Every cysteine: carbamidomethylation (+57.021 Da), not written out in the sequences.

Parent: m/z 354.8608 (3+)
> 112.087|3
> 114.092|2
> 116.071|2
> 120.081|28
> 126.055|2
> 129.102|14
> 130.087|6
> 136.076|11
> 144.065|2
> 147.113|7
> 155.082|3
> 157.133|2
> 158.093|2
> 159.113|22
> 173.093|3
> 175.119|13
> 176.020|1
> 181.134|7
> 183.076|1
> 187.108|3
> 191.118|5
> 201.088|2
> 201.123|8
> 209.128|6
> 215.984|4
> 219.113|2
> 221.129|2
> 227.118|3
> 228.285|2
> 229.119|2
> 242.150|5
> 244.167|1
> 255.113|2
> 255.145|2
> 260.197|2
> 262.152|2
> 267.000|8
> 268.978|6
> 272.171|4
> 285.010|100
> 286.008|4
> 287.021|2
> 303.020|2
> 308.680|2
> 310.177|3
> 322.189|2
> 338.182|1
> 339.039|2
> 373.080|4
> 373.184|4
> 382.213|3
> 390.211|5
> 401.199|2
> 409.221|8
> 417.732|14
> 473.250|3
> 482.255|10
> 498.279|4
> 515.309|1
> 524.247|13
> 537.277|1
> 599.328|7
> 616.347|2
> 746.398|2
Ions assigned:
y(1) 175.12
y(2) 272.17
y(4) 515.31
y(5) 616.35
y(5) 2+ 308.68
y(6) 2+ 382.21
y(7) 2+ 417.73
y(8) 2+ 482.26
b(2) 229.12
y(1)-NH3 158.09
y(2)-NH3 255.15
y(4)-NH3 498.28
y(5)-NH3 599.33
y(6)-NH3 746.40
y(7)-NH3 2+ 409.22
y(8)-H2O 2+ 473.25
a(2) 201.12
imm R-NH3 112.09
imm F 120.08
Shortlist:
* VEAFTSRPR - very high, 99%
Modifications: none
Formula: C46H75N15O14
Explained intensity: 29%
Bond coverage: 7 of 8
Protein: Phospholipid/glycerol acyltransferase domain-containing protein (A0A8R1WKN9)
Species: Bombyx mori
Precursor neutral mass: 1061.561 Da

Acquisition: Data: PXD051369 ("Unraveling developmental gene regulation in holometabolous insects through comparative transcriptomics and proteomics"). The sample was taken from Bombyx mori. Recorded for this sample: material: whole animal; time: egg, freshly laid (white); stage: egg. The digest was prepared with trypsin. Fragmentation by HCD; spectra measured on Orbitrap Exploris 480.